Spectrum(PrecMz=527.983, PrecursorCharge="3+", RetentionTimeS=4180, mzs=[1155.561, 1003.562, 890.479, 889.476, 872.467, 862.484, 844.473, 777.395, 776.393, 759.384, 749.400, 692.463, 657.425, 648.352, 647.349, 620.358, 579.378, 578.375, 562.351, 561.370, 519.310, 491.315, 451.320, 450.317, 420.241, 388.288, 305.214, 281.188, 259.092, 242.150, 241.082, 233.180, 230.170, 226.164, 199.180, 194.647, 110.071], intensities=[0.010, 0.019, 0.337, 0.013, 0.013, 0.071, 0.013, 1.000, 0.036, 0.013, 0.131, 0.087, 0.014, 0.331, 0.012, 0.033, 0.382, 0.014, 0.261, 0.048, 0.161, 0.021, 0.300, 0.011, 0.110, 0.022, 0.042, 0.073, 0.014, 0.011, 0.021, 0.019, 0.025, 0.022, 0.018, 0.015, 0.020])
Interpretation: (tmtpro)-DVEELIQK(tmtpro) (confident)
PTMs: a TMTpro tag on the N-terminus and a TMTpro tag on K8 | Molecular formula: C58[13C]14H122N12[15N]4O22 | Calculated mass: 1580.9271 Da | Share of listed intensity explained: 92% | Cleavages seen: 7 of 7 | Observed mass: 1580.927 Da | Order not shown by the fragments: none
Labelled peaks: 226.164 is y1++, 241.082 is internal EE-H2O, 242.150 is internal IQ, 259.092 is internal EE, 305.214 is intact tag, 420.241 is b1, 451.320 is y1, 491.315 is a2, 519.310 is b2, 561.370 is y2-H2O, 562.351 is y2-NH3, 579.378 is y2, 620.358 is a3, 648.352 is b3, 692.463 is y3, 749.400 is a4, 759.384 is b4-H2O, 777.395 is b4, 862.484 is a5, 872.467 is b5-H2O, 890.479 is b5, 1003.562 is b6

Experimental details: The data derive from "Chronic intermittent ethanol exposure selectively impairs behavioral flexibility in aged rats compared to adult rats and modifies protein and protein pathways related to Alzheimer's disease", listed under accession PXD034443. The sample originates from Rattus norvegicus. Protein cleavage by trypsin. Instrument: Q Exactive HF.